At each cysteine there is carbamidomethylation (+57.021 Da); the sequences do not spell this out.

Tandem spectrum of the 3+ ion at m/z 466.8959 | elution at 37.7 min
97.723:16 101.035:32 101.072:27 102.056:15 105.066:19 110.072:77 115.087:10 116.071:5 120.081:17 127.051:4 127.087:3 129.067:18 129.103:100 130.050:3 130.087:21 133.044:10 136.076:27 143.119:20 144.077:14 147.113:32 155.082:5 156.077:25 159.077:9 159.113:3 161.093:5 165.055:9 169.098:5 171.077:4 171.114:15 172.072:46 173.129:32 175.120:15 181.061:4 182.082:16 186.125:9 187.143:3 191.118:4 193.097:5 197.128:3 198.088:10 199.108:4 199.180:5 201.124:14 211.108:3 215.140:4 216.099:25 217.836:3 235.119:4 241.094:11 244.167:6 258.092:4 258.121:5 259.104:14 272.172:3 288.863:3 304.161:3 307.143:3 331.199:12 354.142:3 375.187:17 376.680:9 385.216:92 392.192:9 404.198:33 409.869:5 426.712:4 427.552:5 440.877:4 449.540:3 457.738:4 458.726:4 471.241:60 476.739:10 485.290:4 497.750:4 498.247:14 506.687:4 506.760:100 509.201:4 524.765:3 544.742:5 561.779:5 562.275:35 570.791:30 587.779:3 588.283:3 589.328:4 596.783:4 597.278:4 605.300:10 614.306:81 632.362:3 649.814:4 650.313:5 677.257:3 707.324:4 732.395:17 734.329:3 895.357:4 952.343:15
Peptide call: (carb)-GASQAGDHFGRPR
Match probability: 75%
Precursor neutral mass: 1397.666 Da
Annotation:
101.035 → b(1)
101.072 → Q immonium
110.072 → H immonium
120.081 → F immonium
129.067 → int. AG
144.077 → a(2)
159.077 → int. AS
172.072 → b(2)
175.120 → y(1)
198.088 → int. SQ-H2O
216.099 → int. SQ
241.094 → b(3)-H2O
259.104 → b(3)
272.172 → y(2)
385.216 → y(6)++
471.241 → y(8)++
485.290 → y(4)
497.750 → y(9)-H2O++
498.247 → y(9)-NH3++
506.760 → y(9)++
561.779 → y(10)-H2O++
562.275 → y(10)-NH3++
570.791 → y(10)++
605.300 → y(11)-H2O++
614.306 → y(11)++
632.362 → y(5)

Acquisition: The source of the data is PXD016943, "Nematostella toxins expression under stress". Taxon: Nematostella vectensis. Sample conditions: material: whole polyps (3 females pooled); strain: North Carolina population; treatment: control (20 °C, normal conditions). Proteolysis: trypsin. The instrument in this experiment was Q Exactive; ions were fragmented by HCD.